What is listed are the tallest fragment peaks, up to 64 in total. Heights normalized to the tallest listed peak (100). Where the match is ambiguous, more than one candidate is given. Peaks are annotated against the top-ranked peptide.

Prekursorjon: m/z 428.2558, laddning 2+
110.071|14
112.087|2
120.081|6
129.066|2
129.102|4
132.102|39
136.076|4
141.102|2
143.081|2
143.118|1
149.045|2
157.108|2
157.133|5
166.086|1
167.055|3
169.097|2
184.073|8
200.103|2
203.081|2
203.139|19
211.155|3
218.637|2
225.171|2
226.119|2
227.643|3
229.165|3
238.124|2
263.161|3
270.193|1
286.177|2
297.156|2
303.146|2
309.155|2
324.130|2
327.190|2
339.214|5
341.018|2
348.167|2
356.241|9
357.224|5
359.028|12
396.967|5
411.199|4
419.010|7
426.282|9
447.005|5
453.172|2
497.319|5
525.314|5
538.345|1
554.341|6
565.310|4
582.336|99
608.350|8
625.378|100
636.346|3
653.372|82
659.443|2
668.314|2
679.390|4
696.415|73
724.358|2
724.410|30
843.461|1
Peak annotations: [(132.10, "y1"), (203.14, "y2"), (270.19, "b2"), (357.22, "b3"), (227.64, "b4(2+)"), (525.31, "b5"), (263.16, "b5(2+)"), (582.34, "b6"), (653.37, "b7"), (327.19, "b7(2+)"), (724.41, "b8"), (339.21, "b3-18"), (218.64, "b4-18(2+)"), (565.31, "b6-17"), (636.35, "b7-17"), (497.32, "a5"), (554.34, "a6"), (625.38, "a7"), (696.42, "a8"), (129.07, "internal AG"), (141.10, "internal PA-28"), (143.08, "internal AA"), (169.10, "internal PA"), (200.10, "internal AGA"), (226.12, "internal PAG"), (297.16, "internal PAGA"), (112.09, "imm R-17")]
Sequence: RLSPAGAAL
Certainty: 0.99
Elemental formula: C37H66N12O11
Calculated mass: 854.4974 Da
Explained intensity: 77%
Cleavages seen: 7 of 8
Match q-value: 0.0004
Organism: Homo sapiens

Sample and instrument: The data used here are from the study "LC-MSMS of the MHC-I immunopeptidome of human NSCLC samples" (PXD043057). The sample was prepared from Homo sapiens. Conditions of this sample: material: lung tumor tissue; clinical group: non-small cell lung carcinoma; extract: MHC class I immunoprecipitation (W6/32), eluted peptides. No protease digestion was performed before the peptides were measured. Instrument of acquisition: orbitrap.